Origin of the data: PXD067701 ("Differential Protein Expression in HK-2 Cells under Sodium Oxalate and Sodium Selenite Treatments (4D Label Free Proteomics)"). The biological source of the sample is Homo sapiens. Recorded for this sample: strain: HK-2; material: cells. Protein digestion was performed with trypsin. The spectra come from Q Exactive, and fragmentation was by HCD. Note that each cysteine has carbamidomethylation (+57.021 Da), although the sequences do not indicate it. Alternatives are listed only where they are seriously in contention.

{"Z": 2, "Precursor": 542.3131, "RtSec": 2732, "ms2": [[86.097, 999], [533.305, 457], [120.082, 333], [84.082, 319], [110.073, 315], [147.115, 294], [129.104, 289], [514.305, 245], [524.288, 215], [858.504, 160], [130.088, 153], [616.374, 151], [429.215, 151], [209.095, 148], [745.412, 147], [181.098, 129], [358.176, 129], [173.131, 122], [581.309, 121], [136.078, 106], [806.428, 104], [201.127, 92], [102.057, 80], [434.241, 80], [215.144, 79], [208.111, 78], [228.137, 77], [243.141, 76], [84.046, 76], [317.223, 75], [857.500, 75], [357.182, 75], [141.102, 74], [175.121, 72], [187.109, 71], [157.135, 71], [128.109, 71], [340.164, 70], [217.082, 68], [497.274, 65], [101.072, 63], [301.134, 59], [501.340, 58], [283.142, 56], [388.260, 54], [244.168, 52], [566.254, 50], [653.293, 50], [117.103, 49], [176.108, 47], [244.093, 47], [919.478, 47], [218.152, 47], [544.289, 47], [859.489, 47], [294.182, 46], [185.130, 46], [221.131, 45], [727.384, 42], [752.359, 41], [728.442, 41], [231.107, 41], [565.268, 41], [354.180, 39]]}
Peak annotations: y1 +K 147.115 | y3 +GL 317.223 | y4 +A 388.260 | y5 +L 501.340 | y6 +D 616.374 | y7 +E 745.412 | y8 +L 858.504 | y1-H2O 129.104 | y1-NH3 130.088 | b2-H2O 208.111 | b2-NH3 209.095 | b5-H2O 565.268 | b5-NH3 566.254 | a1 101.072 | prec-H2O++ 533.305 | internal DLAG 357.182 | immonium E-H2O 84.046 | immonium K-NH3 84.082 | immonium L/I 86.097 | immonium E 102.057
Candidates:
  QPLEDLAGLK, very high, 99%
Elemental formula: C48H82N12O16; Error: +13.3 ppm; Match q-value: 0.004; Taxon: Homo sapiens; Observed mass: 1082.612 Da; Peptide ends: one end was not made by the enzyme